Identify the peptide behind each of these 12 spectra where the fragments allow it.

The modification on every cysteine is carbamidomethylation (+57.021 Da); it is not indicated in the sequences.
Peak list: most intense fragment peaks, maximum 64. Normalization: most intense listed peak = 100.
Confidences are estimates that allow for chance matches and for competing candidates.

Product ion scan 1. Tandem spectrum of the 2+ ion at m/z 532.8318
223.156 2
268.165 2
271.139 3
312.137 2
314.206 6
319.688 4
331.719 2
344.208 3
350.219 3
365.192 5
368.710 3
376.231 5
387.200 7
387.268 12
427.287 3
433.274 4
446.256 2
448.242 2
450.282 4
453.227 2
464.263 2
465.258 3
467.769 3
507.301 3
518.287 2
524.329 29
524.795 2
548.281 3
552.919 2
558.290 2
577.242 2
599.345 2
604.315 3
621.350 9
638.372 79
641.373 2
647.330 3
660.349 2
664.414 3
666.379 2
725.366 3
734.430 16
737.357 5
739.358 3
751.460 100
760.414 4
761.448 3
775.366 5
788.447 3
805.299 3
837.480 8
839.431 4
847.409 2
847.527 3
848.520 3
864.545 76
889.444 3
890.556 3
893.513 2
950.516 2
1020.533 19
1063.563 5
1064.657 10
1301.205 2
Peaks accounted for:
751.460 y6+
638.372 y5+
864.545 y7+
524.329 y4+
734.430 y6-NH3+
387.268 y3+
1064.657 prec+
621.350 y5-NH3+
314.206 b3+
376.231 y6++
365.192 internal LNH
319.688 y5++
350.219 internal HVI
427.287 b4+
507.301 y4-NH3+
847.527 y7-NH3+
890.556 b8+
464.263 internal LNHV
Possible identities: {"SIILNHVIR": "almost certain, 99%"}

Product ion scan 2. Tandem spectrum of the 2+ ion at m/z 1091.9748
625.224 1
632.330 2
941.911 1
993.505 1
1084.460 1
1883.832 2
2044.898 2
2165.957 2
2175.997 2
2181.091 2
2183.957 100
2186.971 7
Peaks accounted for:
632.330 y5+
941.911 y15++
Possible identities: {"HYCYPHFTCAVDTENIR": "about even, 60%"}

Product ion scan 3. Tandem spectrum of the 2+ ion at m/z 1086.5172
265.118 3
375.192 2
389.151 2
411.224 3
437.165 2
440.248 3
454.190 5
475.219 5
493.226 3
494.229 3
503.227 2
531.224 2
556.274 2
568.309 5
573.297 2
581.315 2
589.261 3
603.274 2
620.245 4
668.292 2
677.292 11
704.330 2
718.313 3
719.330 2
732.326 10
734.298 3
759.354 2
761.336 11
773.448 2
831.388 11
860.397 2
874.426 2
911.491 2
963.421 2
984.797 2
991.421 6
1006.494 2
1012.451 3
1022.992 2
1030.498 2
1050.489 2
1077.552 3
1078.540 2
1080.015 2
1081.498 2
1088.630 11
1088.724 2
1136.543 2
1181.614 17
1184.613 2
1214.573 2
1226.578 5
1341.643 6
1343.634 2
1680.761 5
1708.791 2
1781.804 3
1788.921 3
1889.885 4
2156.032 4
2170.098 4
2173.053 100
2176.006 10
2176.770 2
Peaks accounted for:
1181.614 y10+
831.388 b7+
761.336 y6+
732.326 b6+
991.421 b8+
1341.643 y11+
1781.804 y15-H2O+
603.274 b5+
389.151 internal EVC
581.315 internal PPLLC
874.426 y7+
704.330 a6+
Possible identities: {"VLCETEVCPPLLCQNPSR": "highly likely, 90%"}

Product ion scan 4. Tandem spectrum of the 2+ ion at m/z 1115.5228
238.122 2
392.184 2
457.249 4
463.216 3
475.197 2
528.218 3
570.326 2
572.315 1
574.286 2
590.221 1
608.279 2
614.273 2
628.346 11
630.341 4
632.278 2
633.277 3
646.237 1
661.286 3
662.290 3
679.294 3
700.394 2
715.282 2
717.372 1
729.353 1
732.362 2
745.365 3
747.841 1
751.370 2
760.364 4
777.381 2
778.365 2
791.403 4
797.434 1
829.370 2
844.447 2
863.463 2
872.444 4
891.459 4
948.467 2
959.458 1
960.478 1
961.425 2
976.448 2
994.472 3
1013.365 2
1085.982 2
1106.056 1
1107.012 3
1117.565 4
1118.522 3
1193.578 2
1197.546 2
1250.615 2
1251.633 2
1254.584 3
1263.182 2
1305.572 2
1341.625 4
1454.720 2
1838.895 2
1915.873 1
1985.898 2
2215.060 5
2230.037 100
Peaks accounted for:
457.249 y4+
745.365 b6+
1107.012 prec-NH3++
844.447 b7+
614.273 b5-H2O+
1985.898 y16+
961.425 y8+
632.278 b5+
959.458 b8+
717.372 a6+
Possible identities: {"IMYSHLVDYFPEYDGPQR": "highly likely, 90%"}

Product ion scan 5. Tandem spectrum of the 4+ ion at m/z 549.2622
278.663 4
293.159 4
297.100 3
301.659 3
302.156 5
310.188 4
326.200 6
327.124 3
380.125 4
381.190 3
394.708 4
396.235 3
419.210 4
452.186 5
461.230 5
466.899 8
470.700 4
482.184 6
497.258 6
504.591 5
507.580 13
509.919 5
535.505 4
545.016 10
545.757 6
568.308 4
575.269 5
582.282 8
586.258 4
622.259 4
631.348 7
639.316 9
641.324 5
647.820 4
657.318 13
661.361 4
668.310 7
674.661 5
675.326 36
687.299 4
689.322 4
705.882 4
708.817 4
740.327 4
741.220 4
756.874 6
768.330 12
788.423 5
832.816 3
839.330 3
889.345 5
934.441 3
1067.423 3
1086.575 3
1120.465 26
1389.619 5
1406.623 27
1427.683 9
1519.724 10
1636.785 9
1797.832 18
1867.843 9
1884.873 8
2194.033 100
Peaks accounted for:
2194.033 prec+
675.326 b6+
1406.623 y12+
1797.832 b16+
657.318 b6-H2O+
545.016 prec-NH3++++
1519.724 y13+
1867.843 y16+
639.316 y6+
582.282 y5+
1884.873 b17+
668.310 y11++
1389.619 y12-NH3+
788.423 b7+
310.188 b3-NH3+
394.708 b7++
396.235 b4-H2O+
934.441 b17-NH3++
Possible identities: {"GRISCTIANRCHEGGQSYK": "highly likely, 90%"}

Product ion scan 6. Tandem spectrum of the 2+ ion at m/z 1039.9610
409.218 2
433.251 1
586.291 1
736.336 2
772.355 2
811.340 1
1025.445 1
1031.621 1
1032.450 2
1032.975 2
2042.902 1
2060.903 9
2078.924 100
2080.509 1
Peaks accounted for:
2078.924 prec+
409.218 y3+
772.355 b6+
586.291 b5+
811.340 y12++
Possible identities: {"ELNTQWDHMCQQVYAR": "highly likely, 90%"}

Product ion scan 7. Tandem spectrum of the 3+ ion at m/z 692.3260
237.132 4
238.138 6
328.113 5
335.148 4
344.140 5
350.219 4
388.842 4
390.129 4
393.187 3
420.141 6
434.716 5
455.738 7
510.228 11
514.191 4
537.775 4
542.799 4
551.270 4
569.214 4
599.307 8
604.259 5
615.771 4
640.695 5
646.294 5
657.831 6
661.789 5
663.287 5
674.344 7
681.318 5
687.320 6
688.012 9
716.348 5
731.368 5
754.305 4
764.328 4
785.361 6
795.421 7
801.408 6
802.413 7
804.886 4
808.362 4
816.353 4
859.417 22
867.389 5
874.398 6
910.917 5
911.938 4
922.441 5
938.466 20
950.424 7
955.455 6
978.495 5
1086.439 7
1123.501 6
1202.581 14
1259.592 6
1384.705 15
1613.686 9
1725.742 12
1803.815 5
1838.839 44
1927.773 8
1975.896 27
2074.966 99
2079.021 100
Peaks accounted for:
2074.966 prec+
1838.839 y15+
1975.896 y16+
1725.742 y14+
599.307 y4+
785.361 y6+
910.917 y15-H2O++
237.132 b2+
754.305 y12-H2O++
350.219 b3+
393.187 y6++
Possible identities: {"VHLLSTDHEEEGEHTWR": "highly likely, 90%"}

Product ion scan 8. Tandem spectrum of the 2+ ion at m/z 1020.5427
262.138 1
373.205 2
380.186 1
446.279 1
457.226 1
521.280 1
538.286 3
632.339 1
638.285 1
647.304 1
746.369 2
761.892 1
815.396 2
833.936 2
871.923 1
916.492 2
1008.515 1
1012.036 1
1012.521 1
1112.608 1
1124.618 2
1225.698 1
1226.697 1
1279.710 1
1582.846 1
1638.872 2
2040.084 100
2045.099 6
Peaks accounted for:
2040.084 prec+
538.286 y4+
916.492 b7+
815.396 y6+
1124.618 y9+
1012.036 prec-NH3++
632.339 y10-NH3++
1112.608 b9+
262.138 y2+
1226.697 b10+ 13C
1225.698 b10+
647.304 b5+
Possible identities: {"FEQLELRPVLYNYLDK": "highly likely, 90%"}

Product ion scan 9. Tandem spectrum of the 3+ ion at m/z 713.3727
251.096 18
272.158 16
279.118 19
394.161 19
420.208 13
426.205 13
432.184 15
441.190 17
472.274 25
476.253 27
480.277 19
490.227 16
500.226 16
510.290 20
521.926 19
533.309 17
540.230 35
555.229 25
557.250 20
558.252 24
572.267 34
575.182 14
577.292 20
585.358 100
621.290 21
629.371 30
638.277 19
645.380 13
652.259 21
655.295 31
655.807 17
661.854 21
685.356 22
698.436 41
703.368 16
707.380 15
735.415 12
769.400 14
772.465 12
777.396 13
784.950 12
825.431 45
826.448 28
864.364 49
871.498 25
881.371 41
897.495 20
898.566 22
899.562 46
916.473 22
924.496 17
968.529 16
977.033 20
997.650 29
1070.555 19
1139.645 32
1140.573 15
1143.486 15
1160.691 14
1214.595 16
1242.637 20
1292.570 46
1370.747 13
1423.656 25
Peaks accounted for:
825.431 y7+
510.290 y4+
924.496 y8+
272.158 a3+
1214.595 b11+
1140.573 y10+
Possible identities: {"GELVTHFLTTDVDSLSYLK": "highly likely, 90%"}

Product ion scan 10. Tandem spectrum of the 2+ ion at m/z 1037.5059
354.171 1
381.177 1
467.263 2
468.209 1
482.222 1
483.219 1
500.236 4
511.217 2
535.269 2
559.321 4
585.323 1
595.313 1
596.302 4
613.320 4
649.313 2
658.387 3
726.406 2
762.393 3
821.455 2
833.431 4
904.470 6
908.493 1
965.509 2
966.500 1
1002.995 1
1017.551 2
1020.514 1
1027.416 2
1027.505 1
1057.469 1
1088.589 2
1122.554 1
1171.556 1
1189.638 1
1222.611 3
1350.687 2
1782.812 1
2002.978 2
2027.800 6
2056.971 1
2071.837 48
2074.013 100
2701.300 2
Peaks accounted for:
2074.013 prec+
904.470 y8+
596.302 b6+
833.431 y7+
762.393 y6+
2002.978 y18+
649.313 y5+
467.263 b5+
535.269 y4+
1088.589 y10+
1017.551 y9+
354.171 b4+
1057.469 b10+
1189.638 y11+
595.313 y11++
Possible identities: {"APGQLECETAIAALNSCLR": "highly likely, 90%"}

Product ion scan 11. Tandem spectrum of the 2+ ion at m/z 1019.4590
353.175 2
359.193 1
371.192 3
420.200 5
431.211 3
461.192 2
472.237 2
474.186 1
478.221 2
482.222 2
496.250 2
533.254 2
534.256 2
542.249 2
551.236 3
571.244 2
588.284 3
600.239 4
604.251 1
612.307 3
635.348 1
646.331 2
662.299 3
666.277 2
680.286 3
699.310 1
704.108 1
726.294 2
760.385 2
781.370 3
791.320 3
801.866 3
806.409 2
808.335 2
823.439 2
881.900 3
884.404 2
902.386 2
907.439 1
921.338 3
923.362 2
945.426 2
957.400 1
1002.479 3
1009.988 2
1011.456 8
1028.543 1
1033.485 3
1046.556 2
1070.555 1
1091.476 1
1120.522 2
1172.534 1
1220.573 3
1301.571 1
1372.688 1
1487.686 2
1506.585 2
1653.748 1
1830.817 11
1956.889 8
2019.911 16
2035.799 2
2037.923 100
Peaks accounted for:
2037.923 prec+
420.200 b4+
551.236 b5+
791.320 b8-NH3+
680.286 b6+
808.335 b8+
1487.686 y15+
907.439 y9+
Possible identities: {"AHPNMEAGPPESGESTDALK": "highly likely, 90%"}

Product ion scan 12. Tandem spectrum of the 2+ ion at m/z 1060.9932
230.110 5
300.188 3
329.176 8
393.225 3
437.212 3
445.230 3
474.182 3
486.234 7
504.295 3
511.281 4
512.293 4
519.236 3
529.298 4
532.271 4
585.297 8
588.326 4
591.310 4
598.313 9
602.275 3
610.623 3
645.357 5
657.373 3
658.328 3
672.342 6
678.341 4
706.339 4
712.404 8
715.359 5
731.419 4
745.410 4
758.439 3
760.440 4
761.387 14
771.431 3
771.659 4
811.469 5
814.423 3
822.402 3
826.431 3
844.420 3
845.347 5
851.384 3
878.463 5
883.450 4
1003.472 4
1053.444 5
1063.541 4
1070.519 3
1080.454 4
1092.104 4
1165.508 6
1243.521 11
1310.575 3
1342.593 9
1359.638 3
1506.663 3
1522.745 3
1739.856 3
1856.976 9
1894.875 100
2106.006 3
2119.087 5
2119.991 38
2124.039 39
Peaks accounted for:
761.387 b7-H2O+
1243.521 y10+
1342.593 y11+
598.313 b6-H2O+
329.176 b3+
878.463 b8+
230.110 b2+
529.298 b5+
1080.454 y9+
511.281 b5-H2O+
851.384 y7+
393.225 y3+
Possible identities: {"TQVLSSYVYNDEDDVFAR": "highly likely, 90%"}

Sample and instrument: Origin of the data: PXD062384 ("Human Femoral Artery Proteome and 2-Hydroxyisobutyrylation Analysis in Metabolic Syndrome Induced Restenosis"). The sample under study is from Homo sapiens. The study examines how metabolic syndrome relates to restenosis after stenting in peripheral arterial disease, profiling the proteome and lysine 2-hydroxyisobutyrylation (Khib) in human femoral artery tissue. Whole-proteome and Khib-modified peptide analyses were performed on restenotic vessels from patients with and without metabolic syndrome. The digesting enzyme was trypsin. The mass spectrometer used for acquisition was timsTOF Pro. Processing: isotope clusters collapsed and converted to charge 1; other peaks left as measured.